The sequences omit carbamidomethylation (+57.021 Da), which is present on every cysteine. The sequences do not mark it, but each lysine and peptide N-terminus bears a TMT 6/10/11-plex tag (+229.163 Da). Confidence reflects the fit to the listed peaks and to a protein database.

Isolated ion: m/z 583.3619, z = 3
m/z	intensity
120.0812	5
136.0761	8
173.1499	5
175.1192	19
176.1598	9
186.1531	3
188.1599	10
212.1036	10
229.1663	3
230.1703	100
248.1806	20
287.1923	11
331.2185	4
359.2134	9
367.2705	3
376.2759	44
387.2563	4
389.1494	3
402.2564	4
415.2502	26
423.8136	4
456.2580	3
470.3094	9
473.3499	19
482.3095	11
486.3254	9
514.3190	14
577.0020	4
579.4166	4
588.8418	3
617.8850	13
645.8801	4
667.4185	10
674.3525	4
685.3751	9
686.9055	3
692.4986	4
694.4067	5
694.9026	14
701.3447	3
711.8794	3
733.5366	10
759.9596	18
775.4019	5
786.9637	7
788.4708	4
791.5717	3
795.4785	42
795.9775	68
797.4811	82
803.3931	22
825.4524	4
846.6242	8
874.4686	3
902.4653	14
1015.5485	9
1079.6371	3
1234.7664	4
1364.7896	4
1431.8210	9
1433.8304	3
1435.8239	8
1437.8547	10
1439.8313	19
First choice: GQVCEVLKK, probability 99%
Modifications: only the fixed ones | Chemical formula: C69[13C]12H141N16[15N]3O20S | Monoisotopic mass: 1747.0635 Da | Error: +0.2 ppm | Share of listed intensity explained: 42% | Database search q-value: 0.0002 | Protein: Unconventional myosin-If (MYO1F, O00160)
Peak annotations: 230.1703 -> intact tag | 376.2759 -> y1+ | 415.2502 -> b2+ | 803.3931 -> b5+ | 473.3499 -> y4++ | 514.3190 -> b3+ | 902.4653 -> b6+ | 617.8850 -> y6++ | 287.1923 -> b1+ | 667.4185 -> y7++ | 733.5366 -> y2+ | 1015.5485 -> b7+ | 486.3254 -> a3+ | 846.6242 -> y3+ | 775.4019 -> a5+ | 387.2563 -> a2+ | 674.3525 -> b4+ | 1234.7664 -> y6+ | 423.8136 -> y3++ | 874.4686 -> a6+ | 686.9055 -> b8++ | 367.2705 -> y2++ | 389.1494 -> VCE internal

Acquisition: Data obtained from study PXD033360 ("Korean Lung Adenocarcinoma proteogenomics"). Organism of origin: Homo sapiens. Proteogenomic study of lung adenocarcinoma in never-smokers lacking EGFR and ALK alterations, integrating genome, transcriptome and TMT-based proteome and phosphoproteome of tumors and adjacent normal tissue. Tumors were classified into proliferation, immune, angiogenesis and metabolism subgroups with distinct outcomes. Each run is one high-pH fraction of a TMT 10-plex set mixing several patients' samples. Sample details: material: lung tissue; clinical group: never-smoker lung adenocarcinoma without EGFR or ALK alteration; extract: tryptic peptides, high-pH reversed-phase fraction, global proteome; fraction: 13. Proteins were subjected to digestion with trypsin. Fragment spectra were generated by HCD and measured on Q Exactive.